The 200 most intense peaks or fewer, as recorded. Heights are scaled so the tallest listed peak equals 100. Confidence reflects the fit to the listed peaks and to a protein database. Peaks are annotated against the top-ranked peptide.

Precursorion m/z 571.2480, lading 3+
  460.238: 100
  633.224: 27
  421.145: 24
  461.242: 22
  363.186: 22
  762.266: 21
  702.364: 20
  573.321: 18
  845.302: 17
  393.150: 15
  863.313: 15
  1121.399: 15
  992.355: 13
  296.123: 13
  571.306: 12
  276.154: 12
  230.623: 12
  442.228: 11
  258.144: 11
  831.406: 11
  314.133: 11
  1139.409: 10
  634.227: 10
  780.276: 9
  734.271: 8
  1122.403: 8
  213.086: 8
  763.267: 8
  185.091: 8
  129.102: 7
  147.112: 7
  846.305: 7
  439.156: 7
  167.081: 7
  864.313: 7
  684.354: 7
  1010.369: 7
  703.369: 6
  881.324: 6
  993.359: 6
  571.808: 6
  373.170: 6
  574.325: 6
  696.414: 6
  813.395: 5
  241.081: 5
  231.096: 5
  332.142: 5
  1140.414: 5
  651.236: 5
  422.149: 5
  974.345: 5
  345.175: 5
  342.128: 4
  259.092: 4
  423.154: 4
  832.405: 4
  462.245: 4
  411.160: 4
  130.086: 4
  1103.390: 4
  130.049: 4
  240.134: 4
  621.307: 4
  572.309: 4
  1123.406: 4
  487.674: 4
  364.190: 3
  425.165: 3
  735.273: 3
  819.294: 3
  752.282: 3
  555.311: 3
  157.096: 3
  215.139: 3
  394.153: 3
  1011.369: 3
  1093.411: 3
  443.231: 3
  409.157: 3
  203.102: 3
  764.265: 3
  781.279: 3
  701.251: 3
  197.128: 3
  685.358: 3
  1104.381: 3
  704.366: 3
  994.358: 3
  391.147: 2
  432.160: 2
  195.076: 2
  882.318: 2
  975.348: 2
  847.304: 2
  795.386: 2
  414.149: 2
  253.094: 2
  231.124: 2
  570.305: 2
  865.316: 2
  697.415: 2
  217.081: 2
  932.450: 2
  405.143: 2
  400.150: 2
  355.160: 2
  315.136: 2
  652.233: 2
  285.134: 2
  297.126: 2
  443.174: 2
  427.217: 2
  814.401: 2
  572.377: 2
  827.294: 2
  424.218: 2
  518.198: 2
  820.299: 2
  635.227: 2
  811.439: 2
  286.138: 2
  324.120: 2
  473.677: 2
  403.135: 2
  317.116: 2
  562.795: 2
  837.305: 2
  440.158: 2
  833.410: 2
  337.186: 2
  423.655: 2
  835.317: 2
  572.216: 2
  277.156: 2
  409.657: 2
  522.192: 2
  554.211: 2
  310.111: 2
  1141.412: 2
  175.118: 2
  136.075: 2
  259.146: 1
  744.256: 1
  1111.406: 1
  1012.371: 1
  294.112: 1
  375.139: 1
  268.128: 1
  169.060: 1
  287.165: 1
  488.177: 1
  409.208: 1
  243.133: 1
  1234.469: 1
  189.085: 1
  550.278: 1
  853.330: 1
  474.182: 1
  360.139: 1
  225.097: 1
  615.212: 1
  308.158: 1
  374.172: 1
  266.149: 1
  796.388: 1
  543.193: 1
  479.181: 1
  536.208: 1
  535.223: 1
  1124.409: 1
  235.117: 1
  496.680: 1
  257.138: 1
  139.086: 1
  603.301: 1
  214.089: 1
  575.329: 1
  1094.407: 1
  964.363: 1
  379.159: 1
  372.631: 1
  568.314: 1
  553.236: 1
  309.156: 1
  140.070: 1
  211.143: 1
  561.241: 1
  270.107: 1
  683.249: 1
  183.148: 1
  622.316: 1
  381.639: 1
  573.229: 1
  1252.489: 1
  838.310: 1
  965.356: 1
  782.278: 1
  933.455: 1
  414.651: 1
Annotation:
147.112	y(1)+
276.154	y(2)+
363.186	y(3)+
460.238	y(4)+
230.623	y(4)++
573.321	y(5)+
287.165	y(5)++
702.364	y(6)+
831.406	y(7)+
932.450	y(8)+
439.156	b(4)+
536.208	b(5)+
651.236	b(6)+
780.276	b(7)+
881.324	b(8)+
1010.369	b(9)+
1139.409	b(10)+
1252.489	b(11)+
129.102	y(1)-H2O+
130.086	y(1)-NH3+
258.144	y(2)-H2O+
345.175	y(3)-H2O+
442.228	y(4)-H2O+
555.311	y(5)-H2O+
684.354	y(6)-H2O+
813.395	y(7)-H2O+
169.060	b(2)-H2O+
421.145	b(4)-H2O+
518.198	b(5)-H2O+
633.224	b(6)-H2O+
317.116	b(6)-H2O++
762.266	b(7)-H2O+
381.639	b(7)-H2O++
863.313	b(8)-H2O+
432.160	b(8)-H2O++
992.355	b(9)-H2O+
496.680	b(9)-H2O++
1121.399	b(10)-H2O+
411.160	a(4)+
752.282	a(7)+
853.330	a(8)+
1111.406	a(10)+
157.096	internal PS-CO
167.081	internal PS-H2O
183.148	internal LP-CO
185.091	internal PS
189.085	internal SE-CO
203.102	internal ET-CO
211.143	internal LP
213.086	internal PD
215.139	internal EL-CO
217.081	internal SE
225.097	internal DH-CO
231.096	internal ET
235.117	internal HP
241.081	internal EE-H2O
243.133	internal EL
253.094	internal DH
259.092	internal EE
296.123	internal PSE-H2O
310.111	internal GDH
314.133	internal PSE
324.120	internal PDE-H2O
342.128	internal PDE
360.139	internal ETE
427.217	internal ELPS
443.174	internal PDET
572.216	internal PDETE
214.089	internal PD iso1
231.124	y(4)++ iso1
259.146	y(2)-H2O+ iso1
277.156	y(2)+ iso1
297.126	internal PSE-H2O iso1
315.136	internal PSE iso1
364.190	y(3)+ iso1
422.149	b(4)-H2O+ iso1
440.158	b(4)+ iso1
443.231	y(4)-H2O+ iso1
461.242	y(4)+ iso1
462.245	y(4)+ iso2
574.325	y(5)+ iso1
575.329	y(5)+ iso2
634.227	b(6)-H2O+ iso1
635.227	b(6)-H2O+ iso2
652.233	b(6)+ iso1
685.358	y(6)-H2O+ iso1
703.369	y(6)+ iso1
704.366	y(6)+ iso2
763.267	b(7)-H2O+ iso1
764.265	b(7)-H2O+ iso2
781.279	b(7)+ iso1
782.278	b(7)+ iso2
814.401	y(7)-H2O+ iso1
832.405	y(7)+ iso1
833.410	y(7)+ iso2
864.313	b(8)-H2O+ iso1
865.316	b(8)-H2O+ iso2
933.455	y(8)+ iso1
993.359	b(9)-H2O+ iso1
994.358	b(9)-H2O+ iso2
1011.369	b(9)+ iso1
1012.371	b(9)+ iso2
1122.403	b(10)-H2O+ iso1
1123.406	b(10)-H2O+ iso2
1124.409	b(10)-H2O+ iso3
1140.414	b(10)+ iso1
1141.412	b(10)+ iso2
Peptide call: EGDHPDETEELPSEK
Conf.: secure, 99%
Modifications: none; Formula: C70H106N18O32; Calculated mass: 1710.7221 Da; Precursor mass error: +0.1 ppm; Matched intensity: 74%; Bonds covered: 11 of 14; Measured neutral mass: 1710.722 Da; Residues whose order the peaks leave open: E1-H4

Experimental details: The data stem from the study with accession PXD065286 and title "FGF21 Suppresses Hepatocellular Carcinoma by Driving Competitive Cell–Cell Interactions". Organism: Canis lupus familiaris. The sample: strain: MDCK; material: cells; genotype: FLAG-tagged ASK1 stable expression with tetracycline-inducible Scrib shRNA; extract: biotin switch, anti-FLAG immunoprecipitation of ASK1, trypsin digest. Proteins were cut into peptides with trypsin. The mass spectrometer was Q Exactive.